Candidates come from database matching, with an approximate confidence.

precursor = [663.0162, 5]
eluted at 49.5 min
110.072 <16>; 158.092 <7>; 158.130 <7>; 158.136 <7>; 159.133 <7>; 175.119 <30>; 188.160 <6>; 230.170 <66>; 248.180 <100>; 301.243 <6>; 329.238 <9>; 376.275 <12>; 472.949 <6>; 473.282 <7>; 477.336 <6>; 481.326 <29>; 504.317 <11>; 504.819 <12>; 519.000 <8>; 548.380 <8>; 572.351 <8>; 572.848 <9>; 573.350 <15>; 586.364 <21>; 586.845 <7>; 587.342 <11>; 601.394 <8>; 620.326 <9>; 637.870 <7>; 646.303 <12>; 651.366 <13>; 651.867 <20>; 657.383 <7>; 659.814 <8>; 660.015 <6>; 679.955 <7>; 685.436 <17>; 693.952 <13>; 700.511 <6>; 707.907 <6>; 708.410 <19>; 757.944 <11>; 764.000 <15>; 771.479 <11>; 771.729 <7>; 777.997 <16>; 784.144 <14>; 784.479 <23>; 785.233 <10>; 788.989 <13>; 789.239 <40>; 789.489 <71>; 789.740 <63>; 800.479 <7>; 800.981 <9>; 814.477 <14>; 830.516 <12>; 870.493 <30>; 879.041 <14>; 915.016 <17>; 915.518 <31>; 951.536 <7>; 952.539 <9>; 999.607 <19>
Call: [TMT6plex]-LK[TMT6plex]PRPPAPAPAPPK[TMT6plex]EDVK[TMT6plex]EK[TMT6plex]
Est. probability: 90%
PTMs: a TMT 6/10/11-plex tag on the N-terminus, a TMT 6/10/11-plex tag on K2, a TMT 6/10/11-plex tag on K14, a TMT 6/10/11-plex tag on K18 and a TMT 6/10/11-plex tag on K20
Molecular formula: C139[13C]20H265N32[15N]5O37
Explained intensity: 25%
Bonds covered: 7 of 19
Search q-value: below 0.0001
Protein match: Titin (TTN, A0A5F5PKC5)
Organism: Equus caballus
Neutral mass: 3310.045 Da
Residues whose order the peaks leave open: L1-K2, P3-R4, P5-A9, P10-A11, P13-D16, V17-E19
Annotated peaks: 230.170 [whole tag], 376.275 [y1], 477.336 [b4^2], 481.326 [y4^2], 519.000 [b11^3], 586.364 [y9^3], 601.394 [b7-NH3^2], 685.436 [b9-NH3^2], 693.952 [b9^2], 700.511 [b2], 777.997 [b11^2], 784.144 [b16^3], 784.479 [b16^3+i], 830.516 [y8^2], 879.041 [y9^2]

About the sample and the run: This sample is of Equus caballus origin. Experimental condition: strain: Thoroughbred; material: gluteus medius muscle; mixed groups: 5 RER-susceptible and 5 control horses in one TMT11 multiplex. Proteolysis: trypsin. MS instrument: Q Exactive HF.